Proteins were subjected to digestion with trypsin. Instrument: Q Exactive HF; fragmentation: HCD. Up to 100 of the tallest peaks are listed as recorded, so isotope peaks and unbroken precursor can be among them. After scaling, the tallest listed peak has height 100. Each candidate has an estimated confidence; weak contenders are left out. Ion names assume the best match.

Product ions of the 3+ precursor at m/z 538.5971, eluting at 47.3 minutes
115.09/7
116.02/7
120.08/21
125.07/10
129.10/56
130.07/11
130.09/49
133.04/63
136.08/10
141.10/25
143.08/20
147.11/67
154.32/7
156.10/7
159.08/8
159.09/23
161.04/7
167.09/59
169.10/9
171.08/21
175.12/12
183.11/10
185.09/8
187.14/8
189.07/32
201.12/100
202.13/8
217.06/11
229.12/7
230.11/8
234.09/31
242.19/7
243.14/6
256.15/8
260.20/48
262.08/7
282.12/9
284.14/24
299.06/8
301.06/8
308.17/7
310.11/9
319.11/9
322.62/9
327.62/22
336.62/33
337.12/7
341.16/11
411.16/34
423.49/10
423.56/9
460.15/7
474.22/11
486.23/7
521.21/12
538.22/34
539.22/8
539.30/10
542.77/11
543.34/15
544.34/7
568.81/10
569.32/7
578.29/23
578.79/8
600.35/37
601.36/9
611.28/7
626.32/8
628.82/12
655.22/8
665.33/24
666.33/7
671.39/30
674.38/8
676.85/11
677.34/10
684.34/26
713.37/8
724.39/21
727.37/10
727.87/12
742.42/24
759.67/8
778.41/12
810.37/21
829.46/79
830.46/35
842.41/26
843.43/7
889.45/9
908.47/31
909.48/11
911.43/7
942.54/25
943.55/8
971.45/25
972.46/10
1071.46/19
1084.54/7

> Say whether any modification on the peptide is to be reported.
Yes. To report: carbamidomethylation on C1 and carbamidomethylation on H5.

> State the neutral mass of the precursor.
Mass (neutral) 1612.769 Da, computed as (m/z − 1.00728) × 3.

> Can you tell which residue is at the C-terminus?
It is lysine (K).

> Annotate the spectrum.
y1 +K = 147.11, y2 +L = 260.20, y4 +PW = 543.34, y5 +G = 600.35, y6 +A = 671.39, y7 +A = 742.42, y8 +S = 829.46, y9 +I = 942.54, y10^2 +H[+57.0215] = 568.81, y11^2 +D = 626.32, y12^2 +T = 676.85, y13^2 +T = 727.37, b2 +C[+57.0215]T = 262.08, b5^2 +TDH[+57.0215] = 336.62, b10 = 1071.46, y1-H2O = 129.10, y1-NH3 = 130.09, y2-H2O = 242.19, b4-H2O = 460.15, b5-H2O^2 = 327.62, a1 = 133.04, a2 = 234.09, int(SAA) = 230.11, int(GPW) = 341.16, int(TDH[+57.0215]) = 411.16, W immonium = 159.09, b5^2 isotope = 337.12, y4 isotope = 544.34, y5 isotope = 601.36, y12^2 isotope = 677.34, y13^2 isotope = 727.87, y8 isotope = 830.46, y9 isotope = 943.55

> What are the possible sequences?
C[+57.0215]TTDH[+57.0215]ISAAGPWLK - 90%

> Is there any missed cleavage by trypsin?
The peptide contains none.

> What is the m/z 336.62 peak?
m/z 336.62 is b5^2: the first 5 residues (CTTDH), charge 2+.

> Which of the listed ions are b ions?
b2, b5 and b10.

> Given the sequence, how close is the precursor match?
We calculate m/z 538.5962, so the error is +1.7 ppm.